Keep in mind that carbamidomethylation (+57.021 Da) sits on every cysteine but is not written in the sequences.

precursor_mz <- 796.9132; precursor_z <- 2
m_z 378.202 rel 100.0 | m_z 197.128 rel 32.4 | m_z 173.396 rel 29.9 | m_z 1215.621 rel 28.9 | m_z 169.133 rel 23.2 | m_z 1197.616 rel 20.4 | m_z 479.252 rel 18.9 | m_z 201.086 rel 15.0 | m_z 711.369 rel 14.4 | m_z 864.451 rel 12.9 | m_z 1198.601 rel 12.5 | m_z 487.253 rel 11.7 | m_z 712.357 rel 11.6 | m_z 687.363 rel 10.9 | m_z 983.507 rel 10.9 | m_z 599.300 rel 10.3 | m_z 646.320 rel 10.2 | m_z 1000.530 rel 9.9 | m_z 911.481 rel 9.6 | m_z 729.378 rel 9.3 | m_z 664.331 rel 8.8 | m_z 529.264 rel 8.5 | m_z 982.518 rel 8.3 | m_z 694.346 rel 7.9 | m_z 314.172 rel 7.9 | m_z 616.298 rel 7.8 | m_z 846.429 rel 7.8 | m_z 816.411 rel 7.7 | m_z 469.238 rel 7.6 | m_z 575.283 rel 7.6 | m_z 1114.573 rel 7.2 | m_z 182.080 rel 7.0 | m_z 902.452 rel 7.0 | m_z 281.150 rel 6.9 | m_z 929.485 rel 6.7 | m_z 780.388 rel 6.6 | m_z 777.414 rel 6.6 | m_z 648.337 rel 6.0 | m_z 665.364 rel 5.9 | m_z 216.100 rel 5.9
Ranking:
1. AELNTSLSLANTPVY 99%
Mods: none
Theoretical neutral mass: 1591.8094 Da
Intensity explained: 81%
Bond coverage: 12 of 14
From protein: Periplasmic oligopeptide-binding protein (oppA, A0A0D8FXN5)
Position in protein: 106-120
Species: Ferrimicrobium acidiphilum
Observed mass: 1591.812 Da
Residues the ladder does not order: A1-E2, N4-T5
Marked peaks: 169.133 int. PV-CO, 182.080 y1, 197.128 int. PV, 201.086 b2, 216.100 int. NT, 281.150 y2, 314.172 b3, 378.202 y3, 479.252 y4, 529.264 b5, 575.283 y5-H2O, 616.298 b6, 646.320 y6-H2O, 664.331 y6, 711.369 b7-H2O, 712.357 b7-NH3, 729.378 b7, 777.414 y7, 816.411 b8, 846.429 y8-H2O, 864.451 y8, 911.481 b9-H2O, 929.485 b9, 982.518 b10-H2O, 983.507 b10-NH3, 1000.530 b10, 1114.573 b11, 1197.616 b12-H2O, 1198.601 b12-NH3, 1215.621 b12

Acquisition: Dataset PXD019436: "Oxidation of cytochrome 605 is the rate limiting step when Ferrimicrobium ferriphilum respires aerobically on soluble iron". The material is from Ferrimicrobium acidiphilum DSM 19497. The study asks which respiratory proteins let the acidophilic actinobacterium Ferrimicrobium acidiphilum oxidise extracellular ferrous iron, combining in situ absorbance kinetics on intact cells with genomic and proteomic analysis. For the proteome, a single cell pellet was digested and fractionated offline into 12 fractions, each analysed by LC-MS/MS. Digestion protease: trypsin. Fragment spectra were generated by HCD and measured on Orbitrap Fusion.